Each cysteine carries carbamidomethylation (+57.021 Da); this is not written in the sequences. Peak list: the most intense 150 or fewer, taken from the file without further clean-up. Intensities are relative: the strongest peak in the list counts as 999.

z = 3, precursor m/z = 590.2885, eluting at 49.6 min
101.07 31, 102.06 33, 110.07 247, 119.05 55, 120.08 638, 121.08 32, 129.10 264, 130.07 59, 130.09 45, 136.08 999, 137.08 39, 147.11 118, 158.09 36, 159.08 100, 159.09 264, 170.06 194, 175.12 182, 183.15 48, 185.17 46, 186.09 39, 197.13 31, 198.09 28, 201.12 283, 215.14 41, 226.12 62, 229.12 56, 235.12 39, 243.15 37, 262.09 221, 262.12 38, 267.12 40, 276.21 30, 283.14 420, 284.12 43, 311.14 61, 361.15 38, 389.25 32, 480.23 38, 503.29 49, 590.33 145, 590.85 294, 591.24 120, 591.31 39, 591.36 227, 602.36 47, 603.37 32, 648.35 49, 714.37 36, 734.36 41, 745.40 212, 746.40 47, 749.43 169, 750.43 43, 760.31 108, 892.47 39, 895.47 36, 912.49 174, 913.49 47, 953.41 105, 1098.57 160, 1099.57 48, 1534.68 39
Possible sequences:
1) YFGGM[+15.9949]VWYFVNNKK: confident
Modified residues: oxidation on M5; Theoretical neutral mass: 1767.8443 Da; Precursor mass error: -0.4 ppm; Share of listed intensity explained: 55%; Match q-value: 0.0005; From protein: Small ribosomal subunit protein mS22 (MRPS22, P82650); Protein positions: 267-280; Species: Homo sapiens; Observed mass: 1767.844 Da; Stretches of unproven order: Y1-F2, G3-V6, N12-K13
Ions assigned:
120.08 Imm-F
121.08 Imm-F isotope
129.10 y1-H2O
130.09 y1-NH3
136.08 Imm-Y
137.08 Imm-Y isotope
147.11 y1
159.09 Imm-W
243.15 internal NK
262.09 internal GGM[+15.9949]
262.12 internal FGG
283.14 a2
311.14 b2
361.15 internal GGM[+15.9949]V
389.25 y3
503.29 y4
602.36 y5
603.37 y5 isotope
749.43 y6
750.43 y6 isotope
895.47 y7-NH3
912.49 y7
913.49 y7 isotope
1098.57 y8
1099.57 y8 isotope

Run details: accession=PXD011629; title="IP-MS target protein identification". Recorded for this sample: material: SDS-PAGE gel band of immunoprecipitate; treatment: immunoprecipitation with monoclonal antibody; extract: antibody pull-down, in-gel digest. enzyme=trypsin. Fragmentation by HCD.